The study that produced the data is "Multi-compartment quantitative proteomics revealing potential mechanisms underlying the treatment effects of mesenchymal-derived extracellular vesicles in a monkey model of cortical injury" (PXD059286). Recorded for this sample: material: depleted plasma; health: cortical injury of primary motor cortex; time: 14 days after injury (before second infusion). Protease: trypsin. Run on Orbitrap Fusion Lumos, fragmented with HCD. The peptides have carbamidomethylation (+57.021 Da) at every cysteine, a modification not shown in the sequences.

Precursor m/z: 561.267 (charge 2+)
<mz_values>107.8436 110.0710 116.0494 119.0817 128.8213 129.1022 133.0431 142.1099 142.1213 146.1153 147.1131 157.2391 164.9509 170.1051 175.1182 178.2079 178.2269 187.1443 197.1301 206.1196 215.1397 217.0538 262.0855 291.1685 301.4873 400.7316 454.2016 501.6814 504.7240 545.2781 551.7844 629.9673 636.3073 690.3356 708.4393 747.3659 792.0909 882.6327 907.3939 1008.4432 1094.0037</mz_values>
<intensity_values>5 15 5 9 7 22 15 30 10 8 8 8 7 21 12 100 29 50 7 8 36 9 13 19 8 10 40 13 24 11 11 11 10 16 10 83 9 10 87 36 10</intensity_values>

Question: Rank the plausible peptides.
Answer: ITCGGDNIGSK - almost certain

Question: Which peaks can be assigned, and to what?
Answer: y1-H2O = 129.1022, Imm-C(cam) = 133.0431, y1 = 147.1131, a2 = 187.1443, b2-H2O = 197.1301, b2 = 215.1397, int(TC) = 262.0855, y3 = 291.1685, y9²⁺ = 454.2016, y10²⁺ = 504.7240, y7 = 690.3356, y8 = 747.3659, y9 = 907.3939, y10 = 1008.4432